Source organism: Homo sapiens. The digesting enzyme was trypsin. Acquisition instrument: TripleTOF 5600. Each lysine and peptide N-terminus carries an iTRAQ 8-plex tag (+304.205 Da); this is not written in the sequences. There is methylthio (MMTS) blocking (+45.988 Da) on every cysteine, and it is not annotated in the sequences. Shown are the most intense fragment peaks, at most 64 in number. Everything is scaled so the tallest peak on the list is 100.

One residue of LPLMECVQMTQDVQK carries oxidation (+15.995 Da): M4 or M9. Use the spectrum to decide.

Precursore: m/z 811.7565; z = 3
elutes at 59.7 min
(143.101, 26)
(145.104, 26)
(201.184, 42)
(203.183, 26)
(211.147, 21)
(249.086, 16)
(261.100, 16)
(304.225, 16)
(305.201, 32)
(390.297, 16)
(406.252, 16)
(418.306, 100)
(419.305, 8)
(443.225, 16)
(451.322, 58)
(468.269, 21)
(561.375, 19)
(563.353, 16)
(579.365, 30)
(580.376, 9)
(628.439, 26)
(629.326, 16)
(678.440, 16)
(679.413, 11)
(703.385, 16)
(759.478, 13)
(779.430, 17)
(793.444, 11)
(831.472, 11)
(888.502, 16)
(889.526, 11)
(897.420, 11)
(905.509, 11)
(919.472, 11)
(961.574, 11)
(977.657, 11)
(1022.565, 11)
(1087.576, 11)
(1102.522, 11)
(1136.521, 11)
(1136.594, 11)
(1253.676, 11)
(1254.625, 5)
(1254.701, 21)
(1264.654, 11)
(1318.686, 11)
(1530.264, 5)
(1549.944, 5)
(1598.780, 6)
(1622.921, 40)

The modification is placed on M9, which gives LPLMECVQM[Oxidation]TQDVQK. M9 fits b4+ at 759.478 and b5+ at 888.502; the alternative, M4, fails to.

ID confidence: 0.98
Identified fragments: y1+ = 451.322, y2+ = 579.365, y3+ = 678.440, y6+ = 1022.565, b3+ = 628.439, b4+ = 759.478, b5+ = 888.502, b7+ = 1136.594, b8+ = 1264.654, a1+ = 390.297